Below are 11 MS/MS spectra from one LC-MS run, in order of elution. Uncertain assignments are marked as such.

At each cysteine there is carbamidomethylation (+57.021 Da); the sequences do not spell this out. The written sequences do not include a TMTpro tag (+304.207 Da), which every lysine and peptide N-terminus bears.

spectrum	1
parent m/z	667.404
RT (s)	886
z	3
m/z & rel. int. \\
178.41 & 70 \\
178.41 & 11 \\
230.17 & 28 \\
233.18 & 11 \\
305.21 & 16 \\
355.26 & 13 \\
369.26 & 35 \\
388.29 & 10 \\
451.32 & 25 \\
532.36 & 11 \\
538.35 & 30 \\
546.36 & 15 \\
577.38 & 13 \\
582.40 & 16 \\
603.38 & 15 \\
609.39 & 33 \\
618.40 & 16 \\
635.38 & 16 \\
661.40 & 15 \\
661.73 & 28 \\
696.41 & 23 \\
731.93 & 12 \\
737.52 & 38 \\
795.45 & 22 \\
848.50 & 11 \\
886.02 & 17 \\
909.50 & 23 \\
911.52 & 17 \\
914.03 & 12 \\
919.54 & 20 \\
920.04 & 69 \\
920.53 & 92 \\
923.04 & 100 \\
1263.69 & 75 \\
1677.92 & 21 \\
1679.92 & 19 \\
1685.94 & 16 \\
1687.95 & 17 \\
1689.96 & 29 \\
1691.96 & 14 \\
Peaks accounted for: y(1) +K 451.32 | y(2) +S 538.35 | y(3) +A 609.39 | y(5) +GE 795.45 | y(6) +N 909.50 | y(10) 1263.69 | b(1) +K 737.52 | b(1)^2 369.26 | b(5)^2 546.36 | b(6)^2 +N 603.38 | b(8)^2 +GE 696.41 | b(9)^2 +A 731.93 | precursor-H2O^3 661.40 | precursor-NH3^3 661.73 | tag ion 305.21
Candidate sequences:
#1 KPSGLNGEASK | 99%
Chemical formula: C69[13C]21H153N17[15N]6O26
Calculated monoisotopic mass: 1999.1884 Da
Bond coverage: 6 of 10
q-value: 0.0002
From protein: CD44 antigen (CD44, P16070)
Residues the ladder does not order: P2-L5, G7-E8

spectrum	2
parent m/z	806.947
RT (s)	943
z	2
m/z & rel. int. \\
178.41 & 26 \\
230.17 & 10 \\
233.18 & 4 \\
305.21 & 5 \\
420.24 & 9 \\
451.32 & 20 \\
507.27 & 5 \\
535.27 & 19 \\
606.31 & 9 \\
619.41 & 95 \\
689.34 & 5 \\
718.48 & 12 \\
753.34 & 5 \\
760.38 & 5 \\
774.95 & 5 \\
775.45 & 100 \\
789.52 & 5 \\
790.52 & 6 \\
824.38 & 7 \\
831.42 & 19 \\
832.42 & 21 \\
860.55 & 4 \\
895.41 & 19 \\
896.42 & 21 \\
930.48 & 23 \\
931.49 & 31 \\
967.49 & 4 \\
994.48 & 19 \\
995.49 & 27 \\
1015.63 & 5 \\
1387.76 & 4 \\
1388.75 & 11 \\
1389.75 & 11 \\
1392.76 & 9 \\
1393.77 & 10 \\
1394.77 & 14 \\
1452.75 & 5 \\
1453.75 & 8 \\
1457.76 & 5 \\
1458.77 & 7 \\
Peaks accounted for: y(1) +K 451.32 | y(3) +PA 619.41 | y(4) +V 718.48 | y(5) +A 789.52 | y(6) +A 860.55 | b(1) +D 420.24 | b(2) +D 535.27 | b(3) +A 606.31 | b(4) +M[Oxidation] 753.34 | b(5) +A 824.38 | b(6) +A 895.41 | b(7) +V 994.48 | b(4)-CH4SO 689.34 | b(5)-CH4SO 760.38 | b(6)-CH4SO 831.42 | b(7)-CH4SO 930.48 | a(2) 507.27 | precursor-CH4SO^2 774.95 | tag ion 305.21 | b(6) iso1 896.42
Candidate sequences:
#1 DDAM[Oxidation]AAVPAK | 99%
Chemical formula: C57[13C]14H119N13[15N]4O22S
Calculated monoisotopic mass: 1611.8787 Da
Bond coverage: 8 of 9
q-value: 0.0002
From protein: Protein diaphanous homolog 1 (DIAPH1, O60610)
Residues the ladder does not order: P8-A9

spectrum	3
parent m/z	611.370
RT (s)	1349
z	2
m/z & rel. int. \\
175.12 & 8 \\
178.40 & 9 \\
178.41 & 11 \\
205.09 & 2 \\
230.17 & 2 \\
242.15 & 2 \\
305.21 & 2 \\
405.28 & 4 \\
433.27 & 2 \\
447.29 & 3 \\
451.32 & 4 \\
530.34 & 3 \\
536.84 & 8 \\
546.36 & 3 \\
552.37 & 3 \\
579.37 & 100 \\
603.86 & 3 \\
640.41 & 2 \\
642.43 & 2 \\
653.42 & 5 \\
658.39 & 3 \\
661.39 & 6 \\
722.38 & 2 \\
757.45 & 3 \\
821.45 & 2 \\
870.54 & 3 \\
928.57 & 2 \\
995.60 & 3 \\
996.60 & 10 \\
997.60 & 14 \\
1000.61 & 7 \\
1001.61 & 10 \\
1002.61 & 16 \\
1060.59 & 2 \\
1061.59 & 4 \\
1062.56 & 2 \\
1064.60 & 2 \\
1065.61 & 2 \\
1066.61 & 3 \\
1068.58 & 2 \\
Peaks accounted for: y(1) +R 175.12 | y(6) 642.43 | b(1) +Q 433.27 | b(4) +M[Oxidation]AA 722.38 | b(5) +V 821.45 | b(4)-CH4SO 658.39 | b(5)-CH4SO 757.45 | b(6)-CH4SO 870.54 | a(1) 405.28 | precursor-CH4SO^2 579.37 | tag ion 305.21
Candidate sequences:
#1 QM[Oxidation]AAVLLR | 90%
Chemical formula: C47[13C]7H97N13[15N]2O14S
Calculated monoisotopic mass: 1220.7236 Da
Bond coverage: 5 of 7
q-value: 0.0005
From protein: Importin-5 (IPO5, O00410)
Residues the ladder does not order: none

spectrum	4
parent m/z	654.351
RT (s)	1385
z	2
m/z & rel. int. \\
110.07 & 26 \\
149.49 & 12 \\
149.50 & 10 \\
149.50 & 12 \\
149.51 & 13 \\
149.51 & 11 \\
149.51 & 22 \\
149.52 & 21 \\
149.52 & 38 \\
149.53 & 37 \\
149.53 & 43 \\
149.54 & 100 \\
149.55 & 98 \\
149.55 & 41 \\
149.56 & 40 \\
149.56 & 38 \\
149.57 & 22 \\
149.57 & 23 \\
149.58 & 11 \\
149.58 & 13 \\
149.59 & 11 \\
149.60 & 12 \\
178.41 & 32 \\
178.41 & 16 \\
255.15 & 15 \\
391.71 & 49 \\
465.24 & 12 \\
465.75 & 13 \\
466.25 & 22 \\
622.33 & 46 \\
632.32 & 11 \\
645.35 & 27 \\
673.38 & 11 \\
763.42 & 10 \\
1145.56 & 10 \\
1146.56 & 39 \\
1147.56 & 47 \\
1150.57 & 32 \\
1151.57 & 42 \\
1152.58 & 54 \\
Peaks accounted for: y(5) 632.32 | b(4) 763.42 | y(2)-NH3 255.15 | precursor-H2O^2 645.35
Candidate sequences:
#1 LEESLCPR | 90%
Chemical formula: C49[13C]7H95N13[15N]2O18S
Calculated monoisotopic mass: 1306.6876 Da
Bond coverage: 2 of 7
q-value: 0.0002
From protein: E3 ubiquitin-protein ligase TRIM47 (TRIM47, Q96LD4)
Residues the ladder does not order: L1-E3, L5-R8

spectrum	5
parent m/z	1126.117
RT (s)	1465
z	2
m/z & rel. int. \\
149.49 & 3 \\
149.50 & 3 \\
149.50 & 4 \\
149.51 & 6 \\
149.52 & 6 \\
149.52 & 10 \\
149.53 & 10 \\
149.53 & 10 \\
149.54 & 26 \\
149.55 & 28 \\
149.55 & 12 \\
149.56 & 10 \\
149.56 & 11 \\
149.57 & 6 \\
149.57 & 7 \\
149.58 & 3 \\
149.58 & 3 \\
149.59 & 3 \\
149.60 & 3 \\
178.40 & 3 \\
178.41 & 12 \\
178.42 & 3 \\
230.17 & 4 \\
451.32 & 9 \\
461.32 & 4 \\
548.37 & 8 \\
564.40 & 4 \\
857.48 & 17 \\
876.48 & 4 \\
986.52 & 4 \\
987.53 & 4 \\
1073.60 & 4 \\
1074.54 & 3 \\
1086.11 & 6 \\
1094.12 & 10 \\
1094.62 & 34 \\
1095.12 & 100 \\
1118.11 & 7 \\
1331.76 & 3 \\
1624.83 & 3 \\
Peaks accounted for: y(1) +K 451.32 | y(2) +L 564.40 | b(1) +R 461.32 | b(5) 857.48 | b(6) +E 986.52 | precursor-CH4SO^2 1094.12 | b(6) iso1 987.53
Candidate sequences:
#1 RPSPDEPM[Oxidation]TNLELK | 90%
Chemical formula: C85[13C]14H165N21[15N]4O31S
Calculated monoisotopic mass: 2250.2175 Da
Bond coverage: 5 of 13
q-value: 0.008
From protein: Cysteine and histidine-rich domain-containing protein 1 (CHORDC1, Q9UHD1)
Residues the ladder does not order: P2-D5, P7-E12

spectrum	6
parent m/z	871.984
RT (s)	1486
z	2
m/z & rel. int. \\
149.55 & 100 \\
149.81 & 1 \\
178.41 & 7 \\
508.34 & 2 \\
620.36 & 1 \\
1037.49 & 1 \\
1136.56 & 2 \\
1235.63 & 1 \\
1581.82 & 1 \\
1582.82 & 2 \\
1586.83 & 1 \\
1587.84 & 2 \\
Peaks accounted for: y(2) +GK 508.34 | b(3) +SLD 620.36 | b(6) +EQC 1037.49 | b(7) +V 1136.56 | b(8) +V 1235.63
Candidate sequences:
#1 SLDEQCVVGK | 90%
Chemical formula: C62[13C]14H129N15[15N]4O24S
Calculated monoisotopic mass: 1741.9530 Da
Bond coverage: 4 of 9
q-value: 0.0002
From protein: Phospholipid scramblase 1 (PLSCR1, O15162)
Residues the ladder does not order: S1-D3, E4-C6, G9-K10

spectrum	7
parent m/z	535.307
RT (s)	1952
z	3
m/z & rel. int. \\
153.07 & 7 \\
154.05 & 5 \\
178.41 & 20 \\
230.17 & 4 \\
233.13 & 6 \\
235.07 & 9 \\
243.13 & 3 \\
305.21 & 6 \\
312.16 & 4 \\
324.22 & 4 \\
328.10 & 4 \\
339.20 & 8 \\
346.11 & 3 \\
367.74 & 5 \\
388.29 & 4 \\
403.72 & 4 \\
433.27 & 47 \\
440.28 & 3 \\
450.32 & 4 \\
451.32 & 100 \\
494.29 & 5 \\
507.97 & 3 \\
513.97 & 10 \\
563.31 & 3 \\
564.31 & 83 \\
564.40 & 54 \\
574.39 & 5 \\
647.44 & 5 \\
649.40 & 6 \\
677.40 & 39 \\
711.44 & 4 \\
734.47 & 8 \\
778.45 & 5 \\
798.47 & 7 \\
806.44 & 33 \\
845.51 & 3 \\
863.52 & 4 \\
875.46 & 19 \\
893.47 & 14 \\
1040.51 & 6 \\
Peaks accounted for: y(1) +K 451.32 | y(2) +L 564.40 | y(3) +M[Oxidation] 711.44 | y(4) +S 798.47 | b(4) 806.44 | b(5) +S 893.47 | b(6) +M[Oxidation] 1040.51 | y(3)-CH4SO 647.44 | y(4)-CH4SO 734.47 | b(5)-H2O 875.46 | a(4) 778.45 | precursor-CH4SO^3 513.97 | int. SM[Oxidation] 235.07 | tag ion 305.21
Candidate sequences:
#1 IDLCSM[Oxidation]LK | 99%
Chemical formula: C57[13C]14H124N12[15N]4O20S2
Calculated monoisotopic mass: 1602.8970 Da
Bond coverage: 4 of 7
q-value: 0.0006
From protein: A-kinase anchor protein 7 isoform gamma (AKAP7, Q9P0M2)
Residues the ladder does not order: I1-C4

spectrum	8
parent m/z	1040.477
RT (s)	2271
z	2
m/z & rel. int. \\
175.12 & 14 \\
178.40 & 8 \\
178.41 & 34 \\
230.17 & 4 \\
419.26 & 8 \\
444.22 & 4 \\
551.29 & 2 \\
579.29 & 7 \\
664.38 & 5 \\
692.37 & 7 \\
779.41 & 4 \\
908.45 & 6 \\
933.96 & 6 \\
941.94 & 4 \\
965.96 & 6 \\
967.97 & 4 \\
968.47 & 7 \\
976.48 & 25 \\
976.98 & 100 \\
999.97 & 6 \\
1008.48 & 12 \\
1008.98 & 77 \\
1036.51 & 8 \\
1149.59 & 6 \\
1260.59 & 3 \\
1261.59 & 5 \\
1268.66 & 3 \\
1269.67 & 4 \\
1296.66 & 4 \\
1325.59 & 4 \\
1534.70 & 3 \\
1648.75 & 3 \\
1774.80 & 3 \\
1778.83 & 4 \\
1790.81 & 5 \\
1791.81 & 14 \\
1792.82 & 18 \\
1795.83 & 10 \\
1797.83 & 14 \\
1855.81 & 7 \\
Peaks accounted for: y(1) +R 175.12 | b(1) +N 419.26 | b(2) +C 579.29 | b(3) +I 692.37 | b(4) +S 779.41 | b(5) +E 908.45 | b(6) +Q 1036.51 | b(7) +L 1149.59 | b(8) +F 1296.66 | b(12) 1790.81 | y(4)-CH4SO 444.22 | a(2) 551.29 | a(3) 664.38 | a(8) 1268.66 | precursor-CH4SO^2 1008.48 | a(8) iso1 1269.67
Candidate sequences:
#1 NCISEQLFM[Oxidation]EM[Oxidation]ADR | 99%
Chemical formula: C79[13C]7H139N21[15N]2O30S3
Calculated monoisotopic mass: 2078.9396 Da
Bond coverage: 10 of 13
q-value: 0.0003
From protein: Alpha-N-acetylgalactosaminidase (NAGA, P17050)
Residues the ladder does not order: M9-A12

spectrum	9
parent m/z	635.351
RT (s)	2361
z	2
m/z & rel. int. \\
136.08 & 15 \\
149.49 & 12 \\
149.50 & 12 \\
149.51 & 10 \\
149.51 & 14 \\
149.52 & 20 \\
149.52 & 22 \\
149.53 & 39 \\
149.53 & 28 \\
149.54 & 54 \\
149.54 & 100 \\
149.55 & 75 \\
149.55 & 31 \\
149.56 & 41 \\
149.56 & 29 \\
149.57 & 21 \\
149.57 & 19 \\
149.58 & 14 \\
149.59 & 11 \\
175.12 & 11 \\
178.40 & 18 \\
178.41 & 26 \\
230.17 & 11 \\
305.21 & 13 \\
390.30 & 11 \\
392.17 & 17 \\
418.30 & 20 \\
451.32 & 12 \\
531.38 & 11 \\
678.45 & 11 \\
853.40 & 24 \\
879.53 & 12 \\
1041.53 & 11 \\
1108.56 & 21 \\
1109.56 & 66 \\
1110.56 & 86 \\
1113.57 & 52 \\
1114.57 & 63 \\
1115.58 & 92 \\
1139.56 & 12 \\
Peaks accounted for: y(1) +R 175.12 | y(3) +CG 392.17 | b(1) +I 418.30 | b(2) +L 531.38 | b(3) +F 678.45 | a(1) 390.30 | tag ion 305.21
Candidate sequences:
#1 ILFAECGR | 90%
Chemical formula: C50[13C]7H93N13[15N]2O15S
Calculated monoisotopic mass: 1268.6872 Da
Bond coverage: 5 of 7
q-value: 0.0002
From protein: TBC1 domain family member 8B (TBC1D8B, Q0IIM8)
Residues the ladder does not order: A4-E5, C6-G7

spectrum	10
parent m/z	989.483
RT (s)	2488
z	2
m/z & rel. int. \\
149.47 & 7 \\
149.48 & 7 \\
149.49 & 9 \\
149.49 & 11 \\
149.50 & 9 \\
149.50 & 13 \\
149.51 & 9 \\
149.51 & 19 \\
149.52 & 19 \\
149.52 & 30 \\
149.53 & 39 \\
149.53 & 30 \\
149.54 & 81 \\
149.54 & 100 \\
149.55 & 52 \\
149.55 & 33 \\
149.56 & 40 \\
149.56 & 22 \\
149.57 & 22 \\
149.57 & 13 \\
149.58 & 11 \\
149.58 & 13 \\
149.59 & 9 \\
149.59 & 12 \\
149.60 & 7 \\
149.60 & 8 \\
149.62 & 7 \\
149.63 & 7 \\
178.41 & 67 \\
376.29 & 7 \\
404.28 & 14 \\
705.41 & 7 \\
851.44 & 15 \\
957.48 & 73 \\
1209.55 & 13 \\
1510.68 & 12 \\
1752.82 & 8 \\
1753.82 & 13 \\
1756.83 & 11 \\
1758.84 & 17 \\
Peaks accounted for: b(1) +V 404.28 | b(4) +SVD 705.41 | y(7)-CH4SO 851.44 | y(10)-CH4SO 1209.55 | y(13)-CH4SO 1510.68 | a(1) 376.29 | precursor-CH4SO^2 957.48
Candidate sequences:
#1 VSVDNEDSYMLVM[Oxidation]R | 40%
#2 VSVDNEDSYM[Oxidation]LVMR | 20%

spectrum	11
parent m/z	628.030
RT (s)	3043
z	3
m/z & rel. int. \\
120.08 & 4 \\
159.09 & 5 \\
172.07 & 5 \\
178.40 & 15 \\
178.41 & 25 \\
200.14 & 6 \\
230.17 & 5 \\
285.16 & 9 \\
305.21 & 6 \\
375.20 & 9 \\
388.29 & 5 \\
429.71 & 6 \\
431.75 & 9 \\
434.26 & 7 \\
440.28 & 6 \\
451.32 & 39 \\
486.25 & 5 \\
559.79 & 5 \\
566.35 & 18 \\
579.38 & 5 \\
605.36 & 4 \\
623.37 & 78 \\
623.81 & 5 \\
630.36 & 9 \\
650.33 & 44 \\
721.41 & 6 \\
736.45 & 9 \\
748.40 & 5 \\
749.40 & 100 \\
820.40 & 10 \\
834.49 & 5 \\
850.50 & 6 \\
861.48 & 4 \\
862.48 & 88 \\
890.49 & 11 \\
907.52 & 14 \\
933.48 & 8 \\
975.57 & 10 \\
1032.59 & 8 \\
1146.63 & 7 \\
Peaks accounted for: y(1) +K 451.32 | y(2) +D 566.35 | y(3) +G 623.37 | y(4) +L 736.45 | y(5) +N 850.50 | y(6) +G 907.52 | b(1) +E 434.26 | b(3) +SE 650.33 | b(4) +V 749.40 | b(5) +L 862.48 | b(6) +I 975.57 | b(7) +G 1032.59 | b(8) +N 1146.63 | y(3)-H2O 605.36 | y(6)-NH3 890.49 | a(4) 721.41 | a(5) 834.49 | int. GN 172.07 | int. IGN 285.16 | tag ion 305.21
Candidate sequences:
#1 ESEVLIGNLGDK | 99%
Chemical formula: C70[13C]14H142N16[15N]4O27
Calculated monoisotopic mass: 1881.0704 Da
Bond coverage: 10 of 11
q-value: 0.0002
From protein: Exocyst complex component 4 (EXOC4, Q96A65)
Residues the ladder does not order: S2-E3

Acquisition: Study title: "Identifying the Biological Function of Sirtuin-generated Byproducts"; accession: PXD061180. The analysed material came from Homo sapiens. The sample: strain: HCT116; material: cell lysate; extract: soluble fraction after 48-58 °C heat gradient; multiplexed treatments: water control, O-acetyl-ADP-ribose, ADP-ribose, nicotinamide, NAD, AMP (1 mM each). Proteins were proteolysed with trypsin. The mass spectrometer used was Orbitrap Fusion Lumos, with HCD as the fragmentation method.